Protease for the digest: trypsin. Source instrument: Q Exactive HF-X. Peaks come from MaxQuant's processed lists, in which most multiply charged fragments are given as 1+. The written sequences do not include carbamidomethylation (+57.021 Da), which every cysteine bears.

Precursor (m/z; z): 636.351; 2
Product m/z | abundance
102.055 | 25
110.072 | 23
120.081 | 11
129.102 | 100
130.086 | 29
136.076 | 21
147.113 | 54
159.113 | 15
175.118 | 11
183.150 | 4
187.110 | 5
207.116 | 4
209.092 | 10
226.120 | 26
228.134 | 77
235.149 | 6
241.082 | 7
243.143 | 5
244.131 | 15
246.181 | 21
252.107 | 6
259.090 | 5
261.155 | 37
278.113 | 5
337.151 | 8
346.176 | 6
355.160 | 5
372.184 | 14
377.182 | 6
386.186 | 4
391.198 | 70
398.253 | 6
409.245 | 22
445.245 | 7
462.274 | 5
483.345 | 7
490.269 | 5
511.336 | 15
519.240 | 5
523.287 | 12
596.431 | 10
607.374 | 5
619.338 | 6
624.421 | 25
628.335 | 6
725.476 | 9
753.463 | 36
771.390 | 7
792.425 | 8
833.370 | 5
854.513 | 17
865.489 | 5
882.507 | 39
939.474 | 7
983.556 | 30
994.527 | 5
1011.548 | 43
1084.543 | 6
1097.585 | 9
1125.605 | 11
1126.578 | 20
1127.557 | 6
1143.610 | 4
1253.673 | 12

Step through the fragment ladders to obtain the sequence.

Precursor at m/z 636.351 and 2+, hence neutral mass 1270.687 Da.

y series, read from the C-terminus, beginning at water plus a proton (19.018):
y1 147.113: +128.095 = K
y2 261.155: +114.042 = N
y4 519.240: +258.085 = possibly E + E
From the end of the y ladder to the whole peptide (MH+): 752.45 = a gap (residues unknown)

b ladder as read from the N-terminus, with a proton (1.007) as the base:
b ion 398.253: +397.246 = a gap (residues unknown)
b ion 511.336: +113.083 = L/I
b ion 624.421: +113.085 = L/I
b ion 753.463: +129.042 = E
b ion 882.507: +129.044 = E
b ion 1011.548: +129.041 = E
b ion 1125.605: +114.057 = N
Remainder from the last b ion to MH+ minus water: 128.08 = K

Partial sequence: [gap 397.246]LLEEENK. L is written for L/I.

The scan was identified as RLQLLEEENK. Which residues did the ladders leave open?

397.246 Da is RLQ, whose residues add up to 397.244.
Its calculated mass is 1270.688 Da, and the precursor gives 1270.687.

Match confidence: 0.99
Peak annotations: y1-H2O at 129.102, y1 at 147.113, b8 at 1011.548, b7 at 882.507, y2 at 261.155, b6 at 753.463, a8 at 983.556, y1-NH3 at 130.086, E immonium at 102.055, b5 at 624.421, a7 at 854.513, b4 at 511.336, y2-NH3 at 244.131, y3-H2O at 372.184, b9 at 1125.605, y9-H2O at 1097.585, a4 at 483.345, b3 at 398.253, b7-NH3 at 865.489, b8-NH3 at 994.527, y4 at 519.240